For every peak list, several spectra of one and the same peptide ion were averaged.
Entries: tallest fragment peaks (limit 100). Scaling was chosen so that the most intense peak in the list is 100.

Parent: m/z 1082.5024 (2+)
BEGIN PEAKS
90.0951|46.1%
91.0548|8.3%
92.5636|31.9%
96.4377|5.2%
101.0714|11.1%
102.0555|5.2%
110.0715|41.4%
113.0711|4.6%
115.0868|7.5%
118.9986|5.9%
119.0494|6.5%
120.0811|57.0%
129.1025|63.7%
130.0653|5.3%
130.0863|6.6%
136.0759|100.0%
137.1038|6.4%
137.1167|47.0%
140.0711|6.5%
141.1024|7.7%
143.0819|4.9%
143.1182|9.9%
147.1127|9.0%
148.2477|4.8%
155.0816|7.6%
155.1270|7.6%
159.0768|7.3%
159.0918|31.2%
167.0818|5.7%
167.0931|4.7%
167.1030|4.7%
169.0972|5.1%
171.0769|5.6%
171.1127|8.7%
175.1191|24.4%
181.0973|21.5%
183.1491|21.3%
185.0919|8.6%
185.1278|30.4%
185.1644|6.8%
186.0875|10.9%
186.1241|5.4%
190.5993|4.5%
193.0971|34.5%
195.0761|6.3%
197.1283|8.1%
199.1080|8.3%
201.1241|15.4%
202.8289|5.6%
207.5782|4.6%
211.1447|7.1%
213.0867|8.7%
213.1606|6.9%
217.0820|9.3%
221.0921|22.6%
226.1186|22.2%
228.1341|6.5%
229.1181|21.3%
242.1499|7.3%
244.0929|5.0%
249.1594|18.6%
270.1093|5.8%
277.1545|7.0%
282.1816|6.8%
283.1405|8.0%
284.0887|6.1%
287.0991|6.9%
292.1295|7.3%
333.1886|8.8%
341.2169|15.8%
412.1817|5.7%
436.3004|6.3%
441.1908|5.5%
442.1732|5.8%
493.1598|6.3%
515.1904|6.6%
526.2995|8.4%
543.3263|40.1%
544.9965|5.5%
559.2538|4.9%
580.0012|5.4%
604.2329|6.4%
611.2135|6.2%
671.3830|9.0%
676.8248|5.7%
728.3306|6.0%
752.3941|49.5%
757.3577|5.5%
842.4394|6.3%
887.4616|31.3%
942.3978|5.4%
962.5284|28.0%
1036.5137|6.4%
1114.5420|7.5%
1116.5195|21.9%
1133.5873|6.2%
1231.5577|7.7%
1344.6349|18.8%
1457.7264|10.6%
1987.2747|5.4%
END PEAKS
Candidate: FDGNACVLLN[+0.9840]NN[+0.9840]SEQPIGTR - tentative / FDGNACVLLN[+0.9840]N[+0.9840]NSEQPIGTR - speculative
Annotated peaks for the first candidate: imm. Q 101.0714, imm. E 102.0555, imm. F 120.0811, y1 175.1191, a3 292.1295, y3 333.1886, y5-NH3 526.2995, y5 543.3263, y6 671.3830, y8 887.4616, y10 1116.5195, y11 1231.5577, y12 1344.6349, y13 1457.7264

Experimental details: In terms of species, the sample is from Escherichia coli. Peptides were fragmented with HCD.